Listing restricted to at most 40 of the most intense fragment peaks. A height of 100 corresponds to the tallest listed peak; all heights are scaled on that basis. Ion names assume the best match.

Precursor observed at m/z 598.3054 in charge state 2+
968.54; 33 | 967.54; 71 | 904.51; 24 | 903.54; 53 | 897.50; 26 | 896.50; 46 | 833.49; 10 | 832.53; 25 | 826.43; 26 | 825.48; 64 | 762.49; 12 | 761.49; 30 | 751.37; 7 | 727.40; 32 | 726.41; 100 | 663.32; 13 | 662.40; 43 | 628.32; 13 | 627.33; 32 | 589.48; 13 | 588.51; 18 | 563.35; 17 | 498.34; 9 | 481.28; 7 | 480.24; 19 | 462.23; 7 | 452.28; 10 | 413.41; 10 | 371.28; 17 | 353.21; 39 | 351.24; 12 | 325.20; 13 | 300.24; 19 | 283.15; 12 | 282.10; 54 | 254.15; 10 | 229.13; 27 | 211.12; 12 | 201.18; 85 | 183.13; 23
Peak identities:
y6 726.41
a2 201.18
y9 967.54
y7 825.48
b3-H2O 282.10
y8 896.50
b4-H2O 353.21
y9 13C 968.54
y6 13C 727.40
y5 627.33
b2 229.13
y7 13C 826.43
y8 13C 897.50
y4 480.24
b3 300.24
b4 371.28
y5 13C 628.32
b2-H2O 211.12
y3 351.24
y7++ 413.41
b5-H2O 452.28
y4 13C 481.28
y4-H2O 462.23
Proposed peptides: {"EVAAVVM(ox)EGFK": "99%"}
Molecular formula: C53H86N12O17S | Precursor mass error: +0.7 ppm | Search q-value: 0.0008 | Neutral mass: 1194.596 Da

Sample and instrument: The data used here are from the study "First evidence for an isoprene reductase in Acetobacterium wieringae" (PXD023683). Experimental condition: organism: enrichment culture (Acetobacterium wieringae and Comamonas sp.); material: cells; medium: H2/bicarbonate minimal medium; treatment: no isoprene; time: 10 days. For digestion, trypsin was used. Instrument: Orbitrap Fusion Lumos, HCD. Fragment masses are of low resolution, good to about 0.5 m/z.